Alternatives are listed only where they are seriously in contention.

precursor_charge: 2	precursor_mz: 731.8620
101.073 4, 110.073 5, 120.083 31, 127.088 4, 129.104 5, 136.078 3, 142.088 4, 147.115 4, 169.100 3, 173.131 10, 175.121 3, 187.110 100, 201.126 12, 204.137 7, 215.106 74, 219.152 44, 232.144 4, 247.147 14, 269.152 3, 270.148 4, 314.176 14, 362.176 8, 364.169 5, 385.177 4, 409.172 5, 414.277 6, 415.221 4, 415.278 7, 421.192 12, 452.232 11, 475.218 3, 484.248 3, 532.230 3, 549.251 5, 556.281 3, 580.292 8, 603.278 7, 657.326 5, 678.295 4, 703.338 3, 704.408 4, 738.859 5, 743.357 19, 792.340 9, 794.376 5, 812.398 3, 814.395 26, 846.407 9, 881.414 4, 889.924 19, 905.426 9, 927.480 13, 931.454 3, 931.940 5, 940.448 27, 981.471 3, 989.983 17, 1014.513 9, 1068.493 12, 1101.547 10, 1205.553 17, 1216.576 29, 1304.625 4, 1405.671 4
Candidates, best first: {"FVDSSLAYQGYGR": "99%"}
Molecular formula: C66H95N17O21
Matched intensity: 33%
Backbone bonds with an ion: 10 of 12
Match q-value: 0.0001
Protein's organism: Brochothrix thermosphacta
Peak annotations:
101.073 4 [imm. Q], 110.073 5 [none], 120.083 31 [imm. F], 127.088 4 [none], 129.104 5 [none], 136.078 3 [imm. Y], 142.088 4 [none], 147.115 4 [none], 169.100 3 [none], 173.131 10 [none], 175.121 3 [y1], 187.110 100 [none], 201.126 12 [none], 204.137 7 [none], 215.106 74 [none], 219.152 44 [a2], 232.144 4 [y2], 247.147 14 [b2], 269.152 3 [none], 270.148 4 [none], 314.176 14 [none], 362.176 8 [b3], 364.169 5 [none], 385.177 4 [none], 409.172 5 [none], 414.277 6 [none], 415.221 4 [none], 415.278 7 [none], 421.192 12 [none], 452.232 11 [y4], 475.218 3 [none], 484.248 3 [none], 532.230 3 [none], 549.251 5 [none], 556.281 3 [none], 580.292 8 [y5], 603.278 7 [none], 657.326 5 [none], 678.295 4 [none], 703.338 3 [none], 704.408 4 [none], 738.859 5 [none], 743.357 19 [y6], 792.340 9 [none], 794.376 5 [none], 812.398 3 [none], 814.395 26 [y7], 846.407 9 [none], 881.414 4 [none], 889.924 19 [none], 905.426 9 [none], 927.480 13 [y8], 931.454 3 [none], 931.940 5 [none], 940.448 27 [none], 981.471 3 [none], 989.983 17 [none], 1014.513 9 [y9], 1068.493 12 [none], 1101.547 10 [y10], 1205.553 17 [none], 1216.576 29 [y11], 1304.625 4 [none], 1405.671 4 [none]

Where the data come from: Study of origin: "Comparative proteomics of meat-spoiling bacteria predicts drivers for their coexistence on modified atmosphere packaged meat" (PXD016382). The sample: material: bacterial cells; medium: meat simulation medium; time: exponential growth phase. The protease here was trypsin. The instrument in this experiment was Q Exactive HF-X; ions were fragmented by HCD.